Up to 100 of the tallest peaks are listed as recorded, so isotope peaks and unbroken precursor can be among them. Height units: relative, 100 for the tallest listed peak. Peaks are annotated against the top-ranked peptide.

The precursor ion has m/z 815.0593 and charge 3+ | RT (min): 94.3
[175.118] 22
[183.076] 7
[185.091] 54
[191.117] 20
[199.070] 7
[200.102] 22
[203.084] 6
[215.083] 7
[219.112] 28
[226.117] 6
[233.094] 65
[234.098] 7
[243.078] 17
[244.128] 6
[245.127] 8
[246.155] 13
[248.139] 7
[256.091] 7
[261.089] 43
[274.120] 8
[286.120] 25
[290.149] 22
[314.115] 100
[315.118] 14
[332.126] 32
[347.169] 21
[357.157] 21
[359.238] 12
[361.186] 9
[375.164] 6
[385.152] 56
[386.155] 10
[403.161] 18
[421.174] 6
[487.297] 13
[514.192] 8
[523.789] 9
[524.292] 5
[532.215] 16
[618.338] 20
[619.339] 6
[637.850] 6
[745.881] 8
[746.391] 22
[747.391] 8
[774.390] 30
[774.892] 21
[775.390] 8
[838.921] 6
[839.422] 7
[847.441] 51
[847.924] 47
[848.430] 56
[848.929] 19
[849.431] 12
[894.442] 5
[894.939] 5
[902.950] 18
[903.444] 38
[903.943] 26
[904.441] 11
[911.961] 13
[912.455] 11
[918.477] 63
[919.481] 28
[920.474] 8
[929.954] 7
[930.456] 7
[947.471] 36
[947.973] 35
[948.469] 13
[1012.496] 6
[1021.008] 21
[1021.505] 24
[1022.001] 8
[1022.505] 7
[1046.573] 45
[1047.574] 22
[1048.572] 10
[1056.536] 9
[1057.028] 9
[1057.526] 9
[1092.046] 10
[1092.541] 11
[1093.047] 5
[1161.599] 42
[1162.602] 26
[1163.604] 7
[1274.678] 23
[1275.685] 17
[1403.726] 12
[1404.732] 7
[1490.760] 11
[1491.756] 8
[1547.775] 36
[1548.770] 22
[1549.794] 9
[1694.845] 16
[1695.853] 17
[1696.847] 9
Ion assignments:
y1 +R	175.118
y2 +A	246.155
y3 +L	359.238
y4 +Q	487.297
y5 +M	618.338
y6 +Q	746.391
y7 +T	847.441
y8 +A	918.477
y9 +K	1046.573
y9++	523.789
y10 +D	1161.599
y11 +L	1274.678
y11++	637.850
y12 +E	1403.726
y13 +S	1490.760
y13++	745.881
y14 +G	1547.775
y14++	774.390
y15 +F	1694.845
y15++	847.924
y16++ +Q	911.961
y17++ +A	947.471
y18++ +F	1021.008
y20++ +AA	1092.046
b2 +EM	261.089
b3 +A	332.126
b4 +A	403.161
y15-H2O++	838.921
y16-H2O++	902.950
y16-NH3++	903.444
y18-NH3++	1012.496
b2-H2O	243.078
b3-H2O	314.115
b4-H2O	385.152
b5-H2O	532.215
a2	233.094
int. AF-CO	191.117
int. AQ	200.102
int. MA	203.084
int. AF	219.112
int. DK	244.128
int. MAA	274.120
int. AAF	290.149
int. FAQ	347.169
int. AAFA	361.186
a2 isotope	234.098
b3-H2O isotope	315.118
b4-H2O isotope	386.155
y9++ isotope	524.292
y5 isotope	619.339
y6 isotope	747.391
y14++ isotope	774.892
y14++ 2nd isotope	775.390
y15-H2O++ isotope	839.422
y15++ isotope	848.430
y15++ 2nd isotope	848.929
y15++ 3rd isotope	849.431
y16-NH3++ isotope	903.943
y16-NH3++ 2nd isotope	904.441
y16++ isotope	912.455
y8 isotope	919.481
y17++ isotope	947.973
y17++ 2nd isotope	948.469
y18++ isotope	1021.505
y18++ 2nd isotope	1022.001
y18++ 3rd isotope	1022.505
y9 isotope	1047.574
y9 2nd isotope	1048.572
y20++ isotope	1092.541
y20++ 2nd isotope	1093.047
y10 isotope	1162.602
y10 2nd isotope	1163.604
y11 isotope	1275.685
y12 isotope	1404.732
y13 isotope	1491.756
y14 isotope	1548.770
y15 isotope	1695.853
y15 2nd isotope	1696.847
Interpretation: EMAAFAQFGSELDKATQMQLAR (secure)
PTMs: none
Formula: C105H167N29O34S2
Calculated mass: 2442.1672 Da
Precursor mass error: -4.5 ppm
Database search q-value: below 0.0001

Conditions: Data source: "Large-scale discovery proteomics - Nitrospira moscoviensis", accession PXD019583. The sample derives from Nitrospira moscoviensis. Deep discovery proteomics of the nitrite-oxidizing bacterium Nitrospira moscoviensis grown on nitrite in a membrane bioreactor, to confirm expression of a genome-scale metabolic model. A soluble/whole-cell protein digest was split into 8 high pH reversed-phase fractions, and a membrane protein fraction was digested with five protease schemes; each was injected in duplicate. Experimental condition: run type: fraction series; strain: M-1; genome: NZ_CP011801.1; material: cells; medium: NOB mineral salts medium with nitrite; setting: membrane bioreactor, steady state; extract: soluble protein fraction, high pH reversed-phase fractionated; fraction: high pH fraction 8. Protease: trypsin. Instrument | Q Exactive.